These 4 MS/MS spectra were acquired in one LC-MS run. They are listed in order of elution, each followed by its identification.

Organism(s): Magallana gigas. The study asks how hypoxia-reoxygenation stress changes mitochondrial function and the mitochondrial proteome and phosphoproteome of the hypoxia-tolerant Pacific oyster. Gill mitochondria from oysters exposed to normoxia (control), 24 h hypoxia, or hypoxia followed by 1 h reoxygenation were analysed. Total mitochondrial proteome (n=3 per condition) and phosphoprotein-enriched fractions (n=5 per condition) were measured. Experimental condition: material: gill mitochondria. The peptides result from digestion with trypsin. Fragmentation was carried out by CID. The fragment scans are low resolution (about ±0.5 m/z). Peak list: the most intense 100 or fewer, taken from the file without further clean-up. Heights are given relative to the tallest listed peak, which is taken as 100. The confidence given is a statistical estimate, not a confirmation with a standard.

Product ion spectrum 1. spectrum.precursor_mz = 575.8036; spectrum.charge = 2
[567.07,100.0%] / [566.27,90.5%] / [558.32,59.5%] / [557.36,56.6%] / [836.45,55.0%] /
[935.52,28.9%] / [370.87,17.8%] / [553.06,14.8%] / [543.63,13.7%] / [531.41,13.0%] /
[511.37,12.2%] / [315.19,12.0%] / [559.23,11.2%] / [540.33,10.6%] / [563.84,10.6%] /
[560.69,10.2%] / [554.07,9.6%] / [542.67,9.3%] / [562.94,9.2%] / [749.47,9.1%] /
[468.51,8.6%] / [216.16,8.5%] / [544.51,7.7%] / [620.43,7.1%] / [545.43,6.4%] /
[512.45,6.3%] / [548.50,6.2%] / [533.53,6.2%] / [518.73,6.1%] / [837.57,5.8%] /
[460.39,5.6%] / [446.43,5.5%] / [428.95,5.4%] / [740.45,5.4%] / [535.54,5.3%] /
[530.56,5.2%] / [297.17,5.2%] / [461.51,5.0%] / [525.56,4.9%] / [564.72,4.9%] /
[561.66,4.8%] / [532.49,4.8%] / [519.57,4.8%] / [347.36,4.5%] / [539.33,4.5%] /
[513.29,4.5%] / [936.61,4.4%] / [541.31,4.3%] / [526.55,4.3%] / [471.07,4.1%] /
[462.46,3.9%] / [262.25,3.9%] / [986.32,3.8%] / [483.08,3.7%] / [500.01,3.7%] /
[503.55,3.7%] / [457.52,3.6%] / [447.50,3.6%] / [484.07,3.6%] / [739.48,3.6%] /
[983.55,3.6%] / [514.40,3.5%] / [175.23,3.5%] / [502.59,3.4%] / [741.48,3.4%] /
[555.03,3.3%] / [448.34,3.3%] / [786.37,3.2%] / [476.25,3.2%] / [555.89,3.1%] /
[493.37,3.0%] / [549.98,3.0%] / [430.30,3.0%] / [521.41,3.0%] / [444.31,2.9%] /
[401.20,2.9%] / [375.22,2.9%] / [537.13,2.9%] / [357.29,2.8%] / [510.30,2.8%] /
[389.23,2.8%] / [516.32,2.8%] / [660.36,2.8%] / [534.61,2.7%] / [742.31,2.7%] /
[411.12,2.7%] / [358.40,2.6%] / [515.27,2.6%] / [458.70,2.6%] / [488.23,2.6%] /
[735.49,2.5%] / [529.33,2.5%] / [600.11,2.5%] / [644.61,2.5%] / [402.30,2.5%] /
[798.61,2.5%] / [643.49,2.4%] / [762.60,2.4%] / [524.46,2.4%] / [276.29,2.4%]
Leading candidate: NTVSESSVTVK, probability 0.99
Mods: none
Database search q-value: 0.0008
Precursor neutral mass: 1149.593 Da
Order taken from the database: N1-T2, T9-K11
Annotation:
b2	216.16
b3-H2O	297.17
b3	315.19
y3	347.36
y4	446.43
y9^2+	468.51
y5-NH3	516.32
b5	531.41
b5 isotope	532.49
parent-H2O^2+	567.07
y6	620.43
y7	749.47
b8-H2O	786.37
y8	836.45
y8 isotope	837.57
y9	935.52
y9 isotope	936.61

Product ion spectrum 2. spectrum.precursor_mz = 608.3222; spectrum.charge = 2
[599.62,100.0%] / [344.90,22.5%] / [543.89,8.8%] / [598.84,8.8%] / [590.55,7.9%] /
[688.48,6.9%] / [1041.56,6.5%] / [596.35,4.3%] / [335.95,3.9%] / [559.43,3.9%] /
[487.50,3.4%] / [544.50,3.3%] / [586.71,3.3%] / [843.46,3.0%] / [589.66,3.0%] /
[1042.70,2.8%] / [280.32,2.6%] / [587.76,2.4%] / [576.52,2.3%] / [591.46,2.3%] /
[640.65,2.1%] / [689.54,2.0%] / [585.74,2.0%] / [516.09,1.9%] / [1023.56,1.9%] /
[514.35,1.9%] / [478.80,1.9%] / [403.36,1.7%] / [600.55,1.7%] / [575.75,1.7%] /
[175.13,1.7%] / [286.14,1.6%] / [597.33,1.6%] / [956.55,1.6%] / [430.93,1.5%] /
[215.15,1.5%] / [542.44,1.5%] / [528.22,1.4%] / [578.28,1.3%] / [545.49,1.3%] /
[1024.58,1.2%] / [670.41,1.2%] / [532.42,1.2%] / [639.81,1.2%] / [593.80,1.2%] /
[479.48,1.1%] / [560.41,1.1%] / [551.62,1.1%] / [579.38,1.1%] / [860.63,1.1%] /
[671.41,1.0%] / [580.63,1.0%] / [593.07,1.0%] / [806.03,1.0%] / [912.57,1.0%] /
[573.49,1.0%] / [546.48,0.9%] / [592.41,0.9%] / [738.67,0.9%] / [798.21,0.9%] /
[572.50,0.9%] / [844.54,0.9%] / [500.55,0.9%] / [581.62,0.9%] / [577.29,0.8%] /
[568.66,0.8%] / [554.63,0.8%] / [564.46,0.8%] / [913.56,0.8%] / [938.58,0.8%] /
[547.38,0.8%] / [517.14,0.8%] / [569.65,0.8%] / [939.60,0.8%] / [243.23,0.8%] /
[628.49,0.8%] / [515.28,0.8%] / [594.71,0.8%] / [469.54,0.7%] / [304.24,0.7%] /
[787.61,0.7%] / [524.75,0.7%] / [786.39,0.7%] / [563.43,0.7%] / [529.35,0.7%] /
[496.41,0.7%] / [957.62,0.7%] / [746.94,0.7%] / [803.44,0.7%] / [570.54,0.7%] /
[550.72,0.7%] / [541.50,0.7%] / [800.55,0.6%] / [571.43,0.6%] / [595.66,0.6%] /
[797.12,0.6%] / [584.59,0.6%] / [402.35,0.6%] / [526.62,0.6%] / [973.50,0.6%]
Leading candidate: EIIGDERVER, probability 0.99
Mods: none
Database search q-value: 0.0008
Precursor neutral mass: 1214.630 Da
Order taken from the database: I3-D5, R7-E9
Annotation:
y5-H2O^2+	335.95
y5^2+	344.90
y8^2+	487.50
y9^2+	543.89
y4	559.43
y4 isotope	560.41
parent-H2O^2+	599.62
y5	688.48
y5 isotope	689.54
y7-NH3	843.46
y7-NH3 isotope	844.54
b9	1041.56
b9 isotope	1042.70

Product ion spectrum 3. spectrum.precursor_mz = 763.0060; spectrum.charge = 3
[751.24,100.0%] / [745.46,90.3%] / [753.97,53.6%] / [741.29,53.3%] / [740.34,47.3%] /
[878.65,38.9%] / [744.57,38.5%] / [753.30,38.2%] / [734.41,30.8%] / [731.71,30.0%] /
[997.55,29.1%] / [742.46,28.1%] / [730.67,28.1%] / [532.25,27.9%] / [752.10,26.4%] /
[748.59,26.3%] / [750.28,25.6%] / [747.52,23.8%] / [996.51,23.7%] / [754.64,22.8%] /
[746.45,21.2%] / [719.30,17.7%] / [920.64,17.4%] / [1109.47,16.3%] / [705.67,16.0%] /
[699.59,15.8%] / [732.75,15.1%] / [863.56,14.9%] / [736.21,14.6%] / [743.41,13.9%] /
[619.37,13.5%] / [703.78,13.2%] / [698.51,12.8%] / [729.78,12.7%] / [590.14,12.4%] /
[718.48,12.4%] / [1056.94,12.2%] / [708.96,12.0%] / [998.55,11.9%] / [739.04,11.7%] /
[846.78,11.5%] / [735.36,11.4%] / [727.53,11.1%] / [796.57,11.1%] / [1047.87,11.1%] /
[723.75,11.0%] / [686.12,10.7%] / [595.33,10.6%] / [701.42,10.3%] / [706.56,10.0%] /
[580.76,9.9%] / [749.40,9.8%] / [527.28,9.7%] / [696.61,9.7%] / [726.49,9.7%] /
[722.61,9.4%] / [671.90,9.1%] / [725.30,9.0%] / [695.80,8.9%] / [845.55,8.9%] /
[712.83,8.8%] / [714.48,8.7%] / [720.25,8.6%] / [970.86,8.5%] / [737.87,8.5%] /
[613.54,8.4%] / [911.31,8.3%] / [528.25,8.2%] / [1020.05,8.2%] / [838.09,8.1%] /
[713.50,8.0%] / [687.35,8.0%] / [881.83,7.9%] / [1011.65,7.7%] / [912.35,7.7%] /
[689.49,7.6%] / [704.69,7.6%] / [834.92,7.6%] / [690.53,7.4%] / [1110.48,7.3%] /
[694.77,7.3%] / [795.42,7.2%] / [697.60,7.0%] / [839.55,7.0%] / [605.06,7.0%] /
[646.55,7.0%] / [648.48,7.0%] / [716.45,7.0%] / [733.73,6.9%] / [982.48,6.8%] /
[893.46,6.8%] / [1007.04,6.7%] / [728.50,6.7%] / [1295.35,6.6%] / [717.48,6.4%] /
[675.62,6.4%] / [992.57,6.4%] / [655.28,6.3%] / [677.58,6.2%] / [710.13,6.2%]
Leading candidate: SGTTTFTANDIGEEEDSPM[+15.9949]IR, probability 0.99
Mods: oxidation on M19
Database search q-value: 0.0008
Precursor neutral mass: 2285.996 Da
Order taken from the database: S1-T4, A8-D10, G12-E13, P18-I20
Annotation:
y4	532.25
b6	595.33
y5	619.37
y11^2+	646.55
b13^2+	648.48
y12^2+ or b14-H2O^2+	703.78
b14^2+	712.83
y6	734.41
y6 isotope	735.36
y14^2+	796.57
b16^2+	834.92
y15^2+	846.78
b17^2+	878.65
y16^2+	920.64
y17^2+	970.86
y8	992.57
b10	996.51
b20^2+	1056.94
b11	1109.47
b11 isotope	1110.48

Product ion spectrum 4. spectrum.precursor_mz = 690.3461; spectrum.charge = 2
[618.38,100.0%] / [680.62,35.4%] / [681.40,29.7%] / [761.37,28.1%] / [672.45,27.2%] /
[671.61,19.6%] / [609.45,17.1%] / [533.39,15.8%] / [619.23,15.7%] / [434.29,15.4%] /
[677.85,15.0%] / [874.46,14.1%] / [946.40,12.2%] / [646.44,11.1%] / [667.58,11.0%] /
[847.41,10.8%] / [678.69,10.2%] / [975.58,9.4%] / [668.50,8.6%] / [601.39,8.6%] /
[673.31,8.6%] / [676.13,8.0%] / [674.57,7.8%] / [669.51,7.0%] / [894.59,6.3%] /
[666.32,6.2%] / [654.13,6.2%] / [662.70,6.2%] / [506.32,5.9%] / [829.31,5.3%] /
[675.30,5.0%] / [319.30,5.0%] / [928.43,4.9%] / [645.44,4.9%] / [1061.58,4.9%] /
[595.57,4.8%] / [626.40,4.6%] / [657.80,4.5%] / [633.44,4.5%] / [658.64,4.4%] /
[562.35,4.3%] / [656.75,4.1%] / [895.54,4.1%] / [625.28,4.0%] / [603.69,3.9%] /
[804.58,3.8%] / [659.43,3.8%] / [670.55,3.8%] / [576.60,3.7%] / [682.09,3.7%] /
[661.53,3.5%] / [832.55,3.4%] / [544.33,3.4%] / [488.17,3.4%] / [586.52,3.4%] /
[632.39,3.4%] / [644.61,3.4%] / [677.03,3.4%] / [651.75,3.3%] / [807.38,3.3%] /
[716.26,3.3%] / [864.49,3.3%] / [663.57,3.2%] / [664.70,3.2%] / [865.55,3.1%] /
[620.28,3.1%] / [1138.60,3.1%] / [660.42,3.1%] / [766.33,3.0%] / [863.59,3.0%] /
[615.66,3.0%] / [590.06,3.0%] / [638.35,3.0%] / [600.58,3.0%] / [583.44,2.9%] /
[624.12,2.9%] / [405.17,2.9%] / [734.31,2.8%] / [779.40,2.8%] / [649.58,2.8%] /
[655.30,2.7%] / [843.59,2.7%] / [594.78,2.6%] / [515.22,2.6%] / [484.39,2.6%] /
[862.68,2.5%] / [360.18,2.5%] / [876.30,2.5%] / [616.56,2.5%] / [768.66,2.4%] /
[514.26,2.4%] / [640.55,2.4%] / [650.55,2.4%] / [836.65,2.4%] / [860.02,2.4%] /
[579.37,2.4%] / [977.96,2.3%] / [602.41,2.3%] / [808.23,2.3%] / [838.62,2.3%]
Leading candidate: GSPYTLDIVDSGR, probability 0.99
Mods: none
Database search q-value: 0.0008
Precursor neutral mass: 1378.678 Da
Order taken from the database: G1-S2, S11-R13
Annotation:
y3	319.30
b4	405.17
y4	434.29
b5	506.32
y5	533.39
b6-H2O	601.39
b6-H2O isotope	602.41
y11-H2O^2+	609.45
y11^2+	618.38
y6	646.44
b7	734.31
y7	761.37
b8	847.41
y8	874.46
b9-H2O	928.43
b9	946.40
y9	975.58
b10	1061.58
y10	1138.60